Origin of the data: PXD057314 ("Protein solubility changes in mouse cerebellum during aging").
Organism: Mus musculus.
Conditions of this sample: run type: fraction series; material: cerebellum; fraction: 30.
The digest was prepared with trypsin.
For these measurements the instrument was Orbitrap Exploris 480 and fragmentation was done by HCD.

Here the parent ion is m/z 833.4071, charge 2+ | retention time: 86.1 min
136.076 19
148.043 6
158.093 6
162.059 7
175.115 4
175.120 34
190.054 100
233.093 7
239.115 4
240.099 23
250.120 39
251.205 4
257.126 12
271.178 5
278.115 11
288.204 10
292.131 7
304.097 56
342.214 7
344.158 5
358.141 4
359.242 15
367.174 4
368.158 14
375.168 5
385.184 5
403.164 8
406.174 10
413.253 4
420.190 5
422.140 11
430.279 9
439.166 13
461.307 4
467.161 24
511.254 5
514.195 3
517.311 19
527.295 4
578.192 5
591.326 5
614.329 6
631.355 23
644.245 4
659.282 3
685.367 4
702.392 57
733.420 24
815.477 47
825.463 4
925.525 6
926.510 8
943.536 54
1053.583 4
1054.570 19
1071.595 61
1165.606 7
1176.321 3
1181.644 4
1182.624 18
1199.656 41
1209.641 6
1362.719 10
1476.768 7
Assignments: 136.076 = Y immonium, 158.093 = y1-NH3, 162.059 = a1, 175.120 = y1, 190.054 = b1, 240.099 = b2-CH4SO, 250.120 = internal NY-CO, 257.126 = internal QQ, 271.178 = y2-NH3, 278.115 = internal NY, 288.204 = y2, 292.131 = internal YQ, 304.097 = b2, 342.214 = y3-NH3, 344.158 = internal ANSA, 359.242 = y3, 385.184 = internal QQQ, 403.164 = b3-CH4SO, 406.174 = internal NYQ, 413.253 = y4-NH3, 420.190 = internal YQQ, 430.279 = y4, 439.166 = a3, 467.161 = b3, 517.311 = y5, 527.295 = y10-H2O^2, 578.192 = b4-NH3, 591.326 = y11-H2O^2, 614.329 = y6-NH3, 631.355 = y6, 659.282 = b5-CH4SO, 685.367 = y7-NH3, 702.392 = y7, 815.477 = y8, 925.525 = y9-H2O, 926.510 = y9-NH3, 943.536 = y9, 1053.583 = y10-H2O, 1054.570 = y10-NH3, 1071.595 = y10, 1181.644 = y11-H2O, 1182.624 = y11-NH3, 1199.656 = y11, 1362.719 = y12, 1476.768 = y13
Shortlist:
1. (ac)-M(ox)NYQQQLANSAAIR, probability 99%
Formula: C69H112N22O24S; Explained intensity: 87%; Bonds covered: 13 of 13; Protein match: Arf-GAP with GTPase, ANK repeat and PH domain-containing protein 1 (Agap1, Q8BXK8); Protein positions: 1-14; Taxon: Mus musculus; Measured neutral mass: 1664.800 Da